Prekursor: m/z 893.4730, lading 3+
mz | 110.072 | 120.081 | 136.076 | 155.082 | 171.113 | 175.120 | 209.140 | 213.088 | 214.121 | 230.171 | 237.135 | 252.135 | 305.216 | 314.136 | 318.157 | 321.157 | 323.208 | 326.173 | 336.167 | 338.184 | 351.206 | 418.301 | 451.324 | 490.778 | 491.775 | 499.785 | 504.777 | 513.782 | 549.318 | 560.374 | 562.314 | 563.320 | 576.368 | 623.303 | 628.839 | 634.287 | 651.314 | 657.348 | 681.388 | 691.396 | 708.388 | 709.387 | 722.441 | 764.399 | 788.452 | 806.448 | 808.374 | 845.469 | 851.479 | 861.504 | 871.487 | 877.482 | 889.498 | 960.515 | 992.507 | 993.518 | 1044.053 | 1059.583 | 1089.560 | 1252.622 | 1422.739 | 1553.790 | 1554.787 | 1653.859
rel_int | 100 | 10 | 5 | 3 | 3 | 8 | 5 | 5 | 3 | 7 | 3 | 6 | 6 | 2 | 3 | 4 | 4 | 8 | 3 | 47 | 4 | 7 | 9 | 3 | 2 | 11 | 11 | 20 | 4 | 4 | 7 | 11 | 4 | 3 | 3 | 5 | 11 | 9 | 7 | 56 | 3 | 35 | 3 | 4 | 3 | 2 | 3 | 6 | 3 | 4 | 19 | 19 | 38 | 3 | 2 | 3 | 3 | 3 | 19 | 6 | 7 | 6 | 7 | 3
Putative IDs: {"[+304.2071]-LGTDPTHVMGLYPDLLPTDYR": 0.99}
Modified residues: a TMTpro tag on the N-terminus
Molecular formula: C115[13C]7H189N27[15N]2O36S
Mass error: +8.4 ppm
Matched intensity: 74%
Bond coverage: 17 of 20
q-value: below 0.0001
Neutral mass: 2677.397 Da
Ions assigned: 110.07 -> Imm-H | 691.40 -> b4 | 338.18 -> y2 | 889.50 -> b6 | 513.78 -> b7^2 | 1089.56 -> y9 | 877.48 -> y7 | 871.49 -> b6-H2O | 504.78 -> b7-H2O^2 | 563.32 -> b8^2 | 651.31 -> y5 | 657.35 -> b10^2 | 175.12 -> y1 | 326.17 -> int. PDL | 1422.74 -> y12 | 418.30 -> b1 | 1252.62 -> y10 | 305.22 -> whole tag | 209.14 -> int. HV-CO | 136.08 -> Imm-Y | 634.29 -> y5-NH3 | 213.09 -> int. DP | 861.50 -> a6 | 576.37 -> b3 | 764.40 -> y6 | 321.16 -> y2-NH3 | 237.14 -> int. HV | 318.16 -> int. PTH-H2O | 788.45 -> b5 | 628.84 -> b9^2 | 336.17 -> int. PTH | 171.11 -> int. GL | 623.30 -> int. PTHVMG | 314.14 -> int. TDP | 992.51 -> y8

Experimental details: Sample species: Mus musculus. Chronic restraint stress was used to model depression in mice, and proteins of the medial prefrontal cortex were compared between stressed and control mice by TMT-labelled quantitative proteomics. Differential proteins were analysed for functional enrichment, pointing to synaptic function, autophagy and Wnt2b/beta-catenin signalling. Experimental condition: material: medial prefrontal cortex. Protease for the digest: trypsin. The instrument used was Orbitrap Fusion Lumos.